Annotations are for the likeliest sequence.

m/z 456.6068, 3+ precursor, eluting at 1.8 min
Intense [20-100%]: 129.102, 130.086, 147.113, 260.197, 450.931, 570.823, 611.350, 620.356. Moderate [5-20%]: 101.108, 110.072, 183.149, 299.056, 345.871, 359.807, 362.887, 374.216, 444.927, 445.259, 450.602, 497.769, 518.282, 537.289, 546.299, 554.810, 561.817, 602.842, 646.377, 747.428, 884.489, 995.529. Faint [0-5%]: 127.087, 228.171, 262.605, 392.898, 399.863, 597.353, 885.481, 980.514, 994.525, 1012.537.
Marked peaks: 147.113: y(1), 260.197: y(2), 518.282: y(4), 646.377: y(5), 747.428: y(6), 374.216: y(6)^2, 884.489: y(7), 1012.537: y(8), 570.823: y(9)^2, 620.356: y(10)^2, 228.171: b(2), 554.810: b(9)^2, 611.350: b(10)^2, 129.102: y(1)-H2O, 130.086: y(1)-NH3, 994.525: y(8)-H2O, 497.769: y(8)-H2O^2, 561.817: y(9)-H2O^2, 546.299: b(9)-NH3^2, 602.842: b(10)-NH3^2, 101.108: a(1), 450.602: precursor-H2O^3, 450.931: precursor-NH3^3, 110.072: H immonium
Assignment: KVKQHTKEELK, probability 0.99
Molecular formula: C60H106N18O18; Theoretical neutral mass: 1366.7932 Da; Mass error: +3.9 ppm; Share of listed intensity explained: 79%; Backbone bonds with an ion: 9 of 10; Taxon: Homo sapiens; Precursor neutral mass: 1366.799 Da; Order not shown by the fragments: none

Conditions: Sample origin: Homo sapiens. Experimental condition: strain: SUP-B15; material: cells; extract: HLA class I bound peptides (immunoprecipitation); method: Q Exactive. Fragmented using HCD.